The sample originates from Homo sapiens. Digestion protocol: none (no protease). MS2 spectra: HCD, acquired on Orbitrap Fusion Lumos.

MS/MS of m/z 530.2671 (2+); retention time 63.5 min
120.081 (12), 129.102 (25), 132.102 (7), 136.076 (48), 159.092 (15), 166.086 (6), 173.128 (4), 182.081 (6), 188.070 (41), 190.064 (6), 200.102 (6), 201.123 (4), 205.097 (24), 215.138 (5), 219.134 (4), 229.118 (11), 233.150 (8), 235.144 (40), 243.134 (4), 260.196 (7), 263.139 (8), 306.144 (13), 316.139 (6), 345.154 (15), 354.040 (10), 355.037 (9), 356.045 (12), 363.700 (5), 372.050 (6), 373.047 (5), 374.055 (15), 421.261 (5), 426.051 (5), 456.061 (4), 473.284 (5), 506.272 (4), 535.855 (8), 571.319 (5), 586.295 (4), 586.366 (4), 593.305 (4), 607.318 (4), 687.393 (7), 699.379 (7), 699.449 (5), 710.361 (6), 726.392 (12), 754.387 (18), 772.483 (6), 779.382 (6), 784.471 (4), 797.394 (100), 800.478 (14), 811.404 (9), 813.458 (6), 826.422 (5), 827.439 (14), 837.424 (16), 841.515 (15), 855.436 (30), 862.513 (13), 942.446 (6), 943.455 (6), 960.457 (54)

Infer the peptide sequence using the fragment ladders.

Precursor (2+) at m/z 530.2671: neutral mass 1058.520 Da.

y ladder, read from the C-terminal end, beginning with water plus a proton (19.018):
y1 205.097: +186.079 = W
y2 306.144: +101.047 = T
y? 710.361: +404.217 = a stretch of undetermined residues
y? 797.394: +87.033 = S
y? 960.457: +163.063 = Y
How far from the last y ion to MH+? 99.07 = V

Start at 1.007 (a proton) and follow the b series from the N-terminus:
b2 263.139: +262.132 = a mass that would fit V + Y
b4 506.272: +243.133 = a mass that would fit D + K, or R + S
b5 607.318: +101.046 = T
b6 754.387: +147.069 = F
b7 855.436: +101.049 = T
The last b ion falls 186.08 short of MH+ minus water, which corresponds to W

Between the cleavages of b 506.272 and y 710.361, by the precursor mass: 156.10 = R

The matched peptide is VYSRTFTW, calculated mass 1058.519 Da.

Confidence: 0.99
Fragment assignments: 205.097: y1+, 306.144: y2+, 710.361: y5+, 797.394: y6+, 960.457: y7+, 263.139: b2+, 506.272: b4+, 607.318: b5+, 754.387: b6+, 855.436: b7+, 779.382: y6-H2O+, 942.446: y7-H2O+, 837.424: b7-H2O+, 235.144: a2+, 726.392: a6+, 827.439: a7+, 120.081: imm(F), 136.076: imm(Y), 159.092: imm(W), 943.455: y7-H2O+ isotope